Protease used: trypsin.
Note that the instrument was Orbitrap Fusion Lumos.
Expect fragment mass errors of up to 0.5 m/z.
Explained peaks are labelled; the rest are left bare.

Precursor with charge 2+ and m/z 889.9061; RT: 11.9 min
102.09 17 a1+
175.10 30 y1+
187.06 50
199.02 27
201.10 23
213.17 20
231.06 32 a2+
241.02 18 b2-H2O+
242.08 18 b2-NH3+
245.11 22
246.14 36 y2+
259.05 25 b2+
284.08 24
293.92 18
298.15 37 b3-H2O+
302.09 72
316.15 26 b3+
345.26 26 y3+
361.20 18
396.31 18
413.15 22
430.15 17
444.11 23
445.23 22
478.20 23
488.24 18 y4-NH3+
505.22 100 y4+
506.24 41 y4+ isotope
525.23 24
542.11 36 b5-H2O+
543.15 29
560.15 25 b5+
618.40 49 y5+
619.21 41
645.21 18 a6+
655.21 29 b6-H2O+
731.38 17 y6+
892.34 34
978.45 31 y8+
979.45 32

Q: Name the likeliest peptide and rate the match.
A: EEGEDLQSC[+57.0215]LIC[+57.0215]VAR
Reliability: 0.99
Competing matches: none in contention

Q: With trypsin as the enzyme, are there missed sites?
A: There are none.